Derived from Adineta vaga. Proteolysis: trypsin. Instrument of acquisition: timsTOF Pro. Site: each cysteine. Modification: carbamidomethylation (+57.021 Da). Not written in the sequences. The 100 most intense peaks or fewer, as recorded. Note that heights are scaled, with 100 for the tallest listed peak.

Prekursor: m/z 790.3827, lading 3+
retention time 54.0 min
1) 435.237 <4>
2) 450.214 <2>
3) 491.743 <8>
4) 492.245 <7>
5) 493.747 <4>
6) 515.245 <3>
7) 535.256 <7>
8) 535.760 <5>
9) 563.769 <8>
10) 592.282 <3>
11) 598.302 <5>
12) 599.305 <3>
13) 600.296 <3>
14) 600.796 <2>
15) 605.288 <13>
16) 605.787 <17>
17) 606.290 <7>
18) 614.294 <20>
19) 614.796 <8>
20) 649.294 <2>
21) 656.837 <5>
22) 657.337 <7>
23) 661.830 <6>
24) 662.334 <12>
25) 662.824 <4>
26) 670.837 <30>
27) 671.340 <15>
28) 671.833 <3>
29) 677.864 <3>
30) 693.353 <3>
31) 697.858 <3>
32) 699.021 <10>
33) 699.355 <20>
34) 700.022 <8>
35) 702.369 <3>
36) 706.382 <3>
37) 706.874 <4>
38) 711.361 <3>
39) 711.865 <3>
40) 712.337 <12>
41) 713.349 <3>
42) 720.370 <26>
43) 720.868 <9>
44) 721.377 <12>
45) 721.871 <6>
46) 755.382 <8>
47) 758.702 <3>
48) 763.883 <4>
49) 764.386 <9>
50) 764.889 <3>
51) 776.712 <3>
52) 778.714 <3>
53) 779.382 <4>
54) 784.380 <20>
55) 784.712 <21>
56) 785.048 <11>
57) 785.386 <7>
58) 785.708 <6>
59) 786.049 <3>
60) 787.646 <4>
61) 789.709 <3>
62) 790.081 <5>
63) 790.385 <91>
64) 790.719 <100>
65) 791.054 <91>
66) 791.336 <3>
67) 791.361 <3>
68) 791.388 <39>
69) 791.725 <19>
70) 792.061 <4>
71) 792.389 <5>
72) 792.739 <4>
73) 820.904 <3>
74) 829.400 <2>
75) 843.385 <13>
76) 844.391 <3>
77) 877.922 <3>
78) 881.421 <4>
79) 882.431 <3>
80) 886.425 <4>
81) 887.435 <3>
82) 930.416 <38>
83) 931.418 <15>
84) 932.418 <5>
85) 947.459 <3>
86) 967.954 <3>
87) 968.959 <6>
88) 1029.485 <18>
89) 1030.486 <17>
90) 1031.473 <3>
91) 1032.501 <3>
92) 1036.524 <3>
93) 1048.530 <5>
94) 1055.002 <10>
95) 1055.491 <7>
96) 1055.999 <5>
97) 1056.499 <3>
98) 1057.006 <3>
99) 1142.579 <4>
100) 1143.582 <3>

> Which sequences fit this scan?
FLDDRPHTSGTLVSMNYYPR (prob. 0.99)

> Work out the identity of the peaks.
435.237,y3+
491.743,b8++
492.245,b8++ 13C
515.245,y8++
535.256,b9++
535.760,b9++ 13C
563.769,b10++
598.302,y4+
599.305,y4+ 13C
605.288,b11-H2O++
605.787,b11-NH3++
606.290,b11-NH3++ 13C
614.294,b11++
614.796,b11++ 13C
661.830,b12-H2O++
670.837,b12++
671.340,b12++ 13C
711.361,b13-H2O++
711.865,b13-NH3++
712.337,y5+
720.370,b13++
720.868,b13++ 13C
755.382,b14-NH3++
763.883,b14++
784.380,p-H2O+++
784.712,p-H2O+++ 13C
785.048,p-H2O+++ 13C2
785.386,p-H2O+++ 13C3
790.385,p+++
790.719,p+++ 13C
791.054,p+++ 13C2
791.388,p+++ 13C3
820.904,b15-NH3++
829.400,b15++
843.385,y6+
844.391,y6+ 13C
877.922,b16-NH3++
881.421,b7+
882.431,b7+ 13C
886.425,b16++
930.416,y7+
931.418,y7+ 13C
932.418,y7+ 13C2
967.954,b17++
1029.485,y8+
1030.486,y8+ 13C
1055.002,y18++
1142.579,y9+
1143.582,y9+ 13C